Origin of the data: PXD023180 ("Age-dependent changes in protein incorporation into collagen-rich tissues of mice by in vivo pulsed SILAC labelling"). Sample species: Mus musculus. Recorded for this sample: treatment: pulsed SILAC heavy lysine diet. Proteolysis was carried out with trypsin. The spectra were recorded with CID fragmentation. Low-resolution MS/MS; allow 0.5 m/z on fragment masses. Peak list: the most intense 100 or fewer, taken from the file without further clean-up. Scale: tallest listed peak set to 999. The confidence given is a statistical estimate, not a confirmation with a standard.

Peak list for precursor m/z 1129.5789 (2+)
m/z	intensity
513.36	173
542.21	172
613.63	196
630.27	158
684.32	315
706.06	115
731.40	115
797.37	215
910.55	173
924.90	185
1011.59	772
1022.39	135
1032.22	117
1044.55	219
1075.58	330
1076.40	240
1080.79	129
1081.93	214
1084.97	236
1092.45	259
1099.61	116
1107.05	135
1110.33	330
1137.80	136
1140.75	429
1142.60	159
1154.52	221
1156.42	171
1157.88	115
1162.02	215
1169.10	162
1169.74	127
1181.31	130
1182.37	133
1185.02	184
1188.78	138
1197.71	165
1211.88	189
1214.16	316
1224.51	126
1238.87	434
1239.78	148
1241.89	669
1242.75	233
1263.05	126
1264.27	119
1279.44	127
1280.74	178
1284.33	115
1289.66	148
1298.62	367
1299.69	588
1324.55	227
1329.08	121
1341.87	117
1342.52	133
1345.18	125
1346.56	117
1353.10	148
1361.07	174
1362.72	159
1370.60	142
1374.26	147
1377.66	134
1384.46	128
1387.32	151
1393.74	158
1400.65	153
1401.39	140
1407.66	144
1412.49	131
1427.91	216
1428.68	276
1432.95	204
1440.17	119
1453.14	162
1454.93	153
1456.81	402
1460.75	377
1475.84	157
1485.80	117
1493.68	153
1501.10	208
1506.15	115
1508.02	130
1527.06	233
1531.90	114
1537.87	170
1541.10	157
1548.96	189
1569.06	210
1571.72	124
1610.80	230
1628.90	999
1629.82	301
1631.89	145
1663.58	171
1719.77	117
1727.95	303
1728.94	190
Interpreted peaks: 542.21: y4 | 684.32: y6 +AA | 797.37: y7 +L | 910.55: y8 +L | 1011.59: y9 +T | 1197.71: y11 +SV | 1298.62: y12 +T | 1456.81: y14 +GT | 1571.72: y15 +D | 1628.90: y16 +G | 1727.95: y17 +V | 630.27: b6 | 1280.74: y12-H2O | 1629.82: y16 isotope | 1728.94: y17 isotope
Ranking:
* SQDAEVGDGTTSVTLLAAEFLK(+6): 0.99
Modified residues: a heavy SILAC label on K22
Formula: C91[13C]6H158N24O37
Calculated monoisotopic mass: 2257.1421 Da
Share of listed intensity explained: 23%
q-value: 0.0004
Source protein: T-complex protein 1 subunit eta (Cct7, P80313)
Position in protein: 85-106
Taxon: Mus musculus
Residues whose order the peaks leave open: S1-E5, G9-T10, S12-V13, E19-K22